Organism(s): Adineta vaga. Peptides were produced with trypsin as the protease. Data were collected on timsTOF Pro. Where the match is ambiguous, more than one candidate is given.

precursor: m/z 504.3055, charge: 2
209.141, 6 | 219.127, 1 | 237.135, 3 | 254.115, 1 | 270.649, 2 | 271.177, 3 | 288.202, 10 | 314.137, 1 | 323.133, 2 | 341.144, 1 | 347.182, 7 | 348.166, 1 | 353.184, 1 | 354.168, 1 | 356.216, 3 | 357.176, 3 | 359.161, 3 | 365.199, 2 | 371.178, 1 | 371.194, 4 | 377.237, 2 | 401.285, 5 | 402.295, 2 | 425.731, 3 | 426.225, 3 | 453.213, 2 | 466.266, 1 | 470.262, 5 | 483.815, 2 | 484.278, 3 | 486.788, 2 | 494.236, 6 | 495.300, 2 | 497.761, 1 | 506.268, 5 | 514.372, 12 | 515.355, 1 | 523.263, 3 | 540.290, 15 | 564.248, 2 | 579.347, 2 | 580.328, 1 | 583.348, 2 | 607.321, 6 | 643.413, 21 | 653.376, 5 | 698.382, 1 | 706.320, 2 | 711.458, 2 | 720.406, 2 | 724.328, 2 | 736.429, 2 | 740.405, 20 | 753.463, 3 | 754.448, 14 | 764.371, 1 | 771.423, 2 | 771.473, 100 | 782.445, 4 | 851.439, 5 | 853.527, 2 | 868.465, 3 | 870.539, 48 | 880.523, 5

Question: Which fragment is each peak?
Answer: {"y2": 288.202, "y3": 401.285, "y4": 514.372, "y5": 643.413, "y6": 771.473, "y7": 870.539, "b2": 237.135, "b4": 494.236, "b5": 607.321, "b6": 720.406, "y2-NH3": 271.177, "y6-H2O": 753.463, "y6-NH3": 754.448, "y6-H2O++": 377.237, "b2-H2O": 219.127, "b3-H2O": 347.182, "b3-NH3": 348.166, "a2": 209.141, "parent-H2O++": 495.300, "int(QEL-H2O)": 353.184, "int(ELI)": 356.216, "int(VQE)": 357.176, "int(QEL)": 371.194, "int(VQEL)": 470.262, "int(QELI)": 484.278}

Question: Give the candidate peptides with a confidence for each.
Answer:
  HVQELILR, probability 99%

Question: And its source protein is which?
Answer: Symplekin (EDS130_LOCUS31289, A0A815EEU5, Adineta ricciae), residues 101 to 108 (not unique: other genes encoding it, 7).

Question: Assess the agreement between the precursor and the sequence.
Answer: Theory gives m/z 504.3035; the error is then +4.0 ppm.